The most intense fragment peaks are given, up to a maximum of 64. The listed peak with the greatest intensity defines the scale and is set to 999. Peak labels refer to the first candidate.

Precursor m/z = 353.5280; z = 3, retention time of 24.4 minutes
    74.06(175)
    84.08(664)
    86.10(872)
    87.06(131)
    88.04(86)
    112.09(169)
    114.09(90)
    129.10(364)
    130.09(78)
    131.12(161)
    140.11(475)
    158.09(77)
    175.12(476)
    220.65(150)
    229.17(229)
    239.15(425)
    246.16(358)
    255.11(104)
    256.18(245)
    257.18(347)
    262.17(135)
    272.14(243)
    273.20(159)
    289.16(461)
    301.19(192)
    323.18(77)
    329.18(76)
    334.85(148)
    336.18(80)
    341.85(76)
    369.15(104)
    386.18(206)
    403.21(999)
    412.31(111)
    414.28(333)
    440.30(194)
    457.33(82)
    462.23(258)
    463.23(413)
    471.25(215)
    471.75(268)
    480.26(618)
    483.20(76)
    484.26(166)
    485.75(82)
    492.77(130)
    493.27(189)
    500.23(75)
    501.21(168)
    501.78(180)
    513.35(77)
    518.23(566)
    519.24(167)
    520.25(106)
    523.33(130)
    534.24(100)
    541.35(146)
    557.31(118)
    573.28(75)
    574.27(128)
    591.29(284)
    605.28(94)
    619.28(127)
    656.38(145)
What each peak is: 175.12: y(1) +R; 289.16: y(2) +N; 403.21: y(3) +N; 518.23: y(4) +D; 619.28: y(5) +T; 480.26: y(7)(2+) +RK(prop); 256.18: b(2) +VR; 440.30: b(3) +K(prop); 220.65: b(3)(2+); 541.35: b(4) +T; 656.38: b(5) +D; 158.09: y(1)-NH3; 272.14: y(2)-NH3; 386.18: y(3)-NH3; 500.23: y(4)-H2O; 501.21: y(4)-NH3; 471.25: y(7)-H2O(2+); 471.75: y(7)-NH3(2+); 239.15: b(2)-NH3; 523.33: b(4)-H2O; 262.17: b(4)-H2O(2+); 412.31: a(3); 513.35: a(4); 557.31: internal RK(prop)TD; 74.06: immonium T; 87.06: immonium N; 88.04: immonium D; 112.09: immonium R-NH3
Top hit: VRK(prop)TDNNR (highly likely, 90%)
Molecular formula: C42H75N17O15; Calculated monoisotopic mass: 1057.5629 Da; Source protein: T-complex protein 1 subunit gamma (CCT3, P49368); Observed mass: 1057.562 Da; Order not fixed by the main ion series: none

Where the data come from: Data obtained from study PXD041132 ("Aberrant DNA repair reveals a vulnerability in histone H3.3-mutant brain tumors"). Source organism: Homo sapiens. Digested with trypsin. MS2 spectra: HCD, acquired on Q Exactive HF.